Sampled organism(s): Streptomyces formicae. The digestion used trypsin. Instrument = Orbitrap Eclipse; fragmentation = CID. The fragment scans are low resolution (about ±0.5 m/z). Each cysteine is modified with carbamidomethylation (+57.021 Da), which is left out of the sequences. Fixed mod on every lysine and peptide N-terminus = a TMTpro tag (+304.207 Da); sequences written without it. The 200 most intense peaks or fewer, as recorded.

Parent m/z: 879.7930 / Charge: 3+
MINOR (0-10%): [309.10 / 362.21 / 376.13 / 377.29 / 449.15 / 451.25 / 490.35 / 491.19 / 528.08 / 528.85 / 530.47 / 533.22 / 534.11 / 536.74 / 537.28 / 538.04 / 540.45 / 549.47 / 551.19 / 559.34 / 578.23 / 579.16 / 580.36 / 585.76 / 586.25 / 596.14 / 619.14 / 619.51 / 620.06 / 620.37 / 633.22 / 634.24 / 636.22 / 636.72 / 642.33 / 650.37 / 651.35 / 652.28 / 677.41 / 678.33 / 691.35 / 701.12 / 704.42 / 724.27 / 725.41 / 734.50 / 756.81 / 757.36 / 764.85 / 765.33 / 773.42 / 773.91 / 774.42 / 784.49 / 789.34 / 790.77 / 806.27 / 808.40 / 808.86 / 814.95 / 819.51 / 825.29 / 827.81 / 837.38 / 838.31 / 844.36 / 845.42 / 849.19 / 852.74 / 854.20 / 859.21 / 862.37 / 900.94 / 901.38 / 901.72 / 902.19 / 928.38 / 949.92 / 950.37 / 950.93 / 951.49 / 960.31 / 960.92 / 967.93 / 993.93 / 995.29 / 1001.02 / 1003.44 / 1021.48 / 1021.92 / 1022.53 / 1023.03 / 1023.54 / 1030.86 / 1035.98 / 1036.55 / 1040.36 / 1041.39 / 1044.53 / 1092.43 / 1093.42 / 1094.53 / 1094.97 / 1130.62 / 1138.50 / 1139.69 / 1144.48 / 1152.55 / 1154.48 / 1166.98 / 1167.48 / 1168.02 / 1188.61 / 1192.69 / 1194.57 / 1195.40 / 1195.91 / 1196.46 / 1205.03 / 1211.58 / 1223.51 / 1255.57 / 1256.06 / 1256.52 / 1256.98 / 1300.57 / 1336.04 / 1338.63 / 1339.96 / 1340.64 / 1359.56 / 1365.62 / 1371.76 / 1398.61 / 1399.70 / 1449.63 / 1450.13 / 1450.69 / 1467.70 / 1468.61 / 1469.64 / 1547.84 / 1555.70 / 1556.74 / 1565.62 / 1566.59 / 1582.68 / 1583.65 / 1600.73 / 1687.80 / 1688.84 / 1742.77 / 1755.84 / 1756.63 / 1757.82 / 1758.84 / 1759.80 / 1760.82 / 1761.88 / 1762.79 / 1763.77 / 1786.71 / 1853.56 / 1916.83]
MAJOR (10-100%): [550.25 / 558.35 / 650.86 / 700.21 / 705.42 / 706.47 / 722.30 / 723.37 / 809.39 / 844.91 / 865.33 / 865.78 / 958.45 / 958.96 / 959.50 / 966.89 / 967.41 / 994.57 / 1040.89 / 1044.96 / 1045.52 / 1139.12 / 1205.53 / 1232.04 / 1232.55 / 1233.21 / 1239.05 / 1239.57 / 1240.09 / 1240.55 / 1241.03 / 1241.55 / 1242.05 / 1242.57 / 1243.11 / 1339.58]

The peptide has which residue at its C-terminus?
Arginine, i.e. R.

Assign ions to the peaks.
362.21 b1, 550.25 y4, 551.19 y4 isotope, 558.35 b3, 559.34 b3 isotope, 585.76 b8^2+, 650.37 b9^2+, 677.41 a4, 700.21 b10^2+, 704.42 y6-18, 705.42 b4, 706.47 b4 isotope, 722.30 y6, 723.37 y6 isotope, 773.42 b11^2+, 809.39 b12^2+, 837.38 y7, 844.91 b13^2+, 901.38 b14^2+, 950.37 y8, 958.96 b15^2+, 967.41 y17^2+, 1003.44 y9-18, 1021.48 y9, 1040.89 y18^2+, 1044.96 b17^2+, 1092.43 y10, 1093.42 y10 isotope, 1232.55 b20^2+, 1239.57 y11, 1338.63 y12, 1467.70 y13, 1468.61 y13 isotope, 1582.68 y14, 1583.65 y14 isotope, 1687.80 b13, 1688.84 b13 isotope

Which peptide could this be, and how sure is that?
GPVFPPRDEVFAALDATPYDR 99%

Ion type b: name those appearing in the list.
b1, b3, b4, b8, b9, b10, b11, b12, b13, b14, b15, b17 and b20.

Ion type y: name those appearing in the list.
y4, y6, y7, y8, y9, y10, y11, y12, y13, y14, y17 and y18.

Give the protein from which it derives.
Uracil-DNA glycosylase (ung, A0A291Q3N1), residues 38 to 58.

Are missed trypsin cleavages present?
The enzyme failed to cut after R7, giving a count of 1.